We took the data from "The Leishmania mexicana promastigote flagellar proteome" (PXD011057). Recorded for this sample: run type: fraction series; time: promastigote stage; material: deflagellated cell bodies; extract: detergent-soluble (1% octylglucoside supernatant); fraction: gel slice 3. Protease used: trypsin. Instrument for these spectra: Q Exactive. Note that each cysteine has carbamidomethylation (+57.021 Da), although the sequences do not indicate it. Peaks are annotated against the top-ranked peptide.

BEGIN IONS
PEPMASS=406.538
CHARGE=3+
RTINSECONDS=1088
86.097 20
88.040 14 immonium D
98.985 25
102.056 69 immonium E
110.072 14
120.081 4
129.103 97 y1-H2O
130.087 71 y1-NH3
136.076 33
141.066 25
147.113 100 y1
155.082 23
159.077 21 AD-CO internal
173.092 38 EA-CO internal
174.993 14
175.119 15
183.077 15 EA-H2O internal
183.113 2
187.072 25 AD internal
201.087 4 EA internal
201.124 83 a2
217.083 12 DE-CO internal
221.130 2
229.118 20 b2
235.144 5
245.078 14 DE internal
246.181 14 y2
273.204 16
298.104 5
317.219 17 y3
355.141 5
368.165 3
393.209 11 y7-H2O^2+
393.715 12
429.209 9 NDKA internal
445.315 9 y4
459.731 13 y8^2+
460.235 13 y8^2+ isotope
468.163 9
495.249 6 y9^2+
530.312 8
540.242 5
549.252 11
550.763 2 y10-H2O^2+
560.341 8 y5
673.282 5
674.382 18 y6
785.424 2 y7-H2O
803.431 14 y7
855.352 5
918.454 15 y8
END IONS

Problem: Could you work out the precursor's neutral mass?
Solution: 1216.592 Da; that is (m/z − 1.00728) times 3.

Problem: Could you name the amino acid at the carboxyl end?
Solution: It is lysine (K).

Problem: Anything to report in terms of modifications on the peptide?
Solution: No, nothing to report.

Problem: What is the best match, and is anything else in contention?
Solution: VEADENDKAVK
Estimated confidence: very strong, 99%

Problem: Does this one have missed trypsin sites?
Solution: Missed after K8; count 1.